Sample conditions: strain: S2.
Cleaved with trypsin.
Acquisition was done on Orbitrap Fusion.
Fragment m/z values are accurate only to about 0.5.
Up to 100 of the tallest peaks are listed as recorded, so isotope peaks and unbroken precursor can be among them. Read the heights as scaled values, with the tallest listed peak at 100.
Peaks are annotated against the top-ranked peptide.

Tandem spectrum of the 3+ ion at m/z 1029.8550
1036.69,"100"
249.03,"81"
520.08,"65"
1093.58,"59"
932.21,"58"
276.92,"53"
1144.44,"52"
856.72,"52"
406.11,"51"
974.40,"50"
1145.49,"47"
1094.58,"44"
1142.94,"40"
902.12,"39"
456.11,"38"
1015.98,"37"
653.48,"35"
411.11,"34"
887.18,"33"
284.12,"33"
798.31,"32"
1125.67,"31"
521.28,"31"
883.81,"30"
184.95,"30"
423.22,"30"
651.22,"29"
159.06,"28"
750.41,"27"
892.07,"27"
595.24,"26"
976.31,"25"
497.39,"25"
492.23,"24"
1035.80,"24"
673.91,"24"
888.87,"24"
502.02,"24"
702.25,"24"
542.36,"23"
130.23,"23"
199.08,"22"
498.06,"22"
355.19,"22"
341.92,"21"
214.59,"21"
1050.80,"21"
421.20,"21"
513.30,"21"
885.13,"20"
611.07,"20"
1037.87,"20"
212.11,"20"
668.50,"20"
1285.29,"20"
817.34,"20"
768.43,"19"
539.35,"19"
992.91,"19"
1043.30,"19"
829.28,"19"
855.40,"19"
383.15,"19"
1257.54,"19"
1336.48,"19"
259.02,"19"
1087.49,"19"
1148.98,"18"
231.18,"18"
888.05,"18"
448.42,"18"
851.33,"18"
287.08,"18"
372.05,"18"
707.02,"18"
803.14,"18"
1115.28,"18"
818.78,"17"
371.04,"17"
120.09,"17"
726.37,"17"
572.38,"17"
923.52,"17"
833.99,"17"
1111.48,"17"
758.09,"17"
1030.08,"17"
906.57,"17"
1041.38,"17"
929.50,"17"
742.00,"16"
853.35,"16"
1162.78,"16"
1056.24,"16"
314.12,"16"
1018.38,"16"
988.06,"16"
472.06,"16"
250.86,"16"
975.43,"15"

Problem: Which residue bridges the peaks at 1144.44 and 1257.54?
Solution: Gap 113.10: leucine or isoleucine (L/I), residue mass 113.08.

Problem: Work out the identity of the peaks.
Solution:
ion	m/z
y3	423.22
y5	651.22
y6	750.41
y7	887.18
y8	974.40
y9	1087.49
y10	1144.44
y11	1257.54
y17++	988.06
y18++	1036.69
y19++	1093.58
y20++	1142.94
y22+++	856.72
b2	276.92
b3	406.11
b4	520.08
b6	803.14
b7	902.12
b4-H2O	502.02
b7-NH3	885.13
a2	249.03
imm(W)	159.06
y7 M+1	888.05
y8 M+1	975.43
y10 M+1	1145.49

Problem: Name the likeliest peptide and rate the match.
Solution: M(ox)EENPWVNPIAEQYLLGISHVIDYLK
Est. probability: 0.99

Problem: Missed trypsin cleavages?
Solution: Missed cleavages: none.

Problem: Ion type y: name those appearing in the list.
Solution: y3, y5, y6, y7, y8, y9, y10, y11, y17, y18, y19, y20 and y22.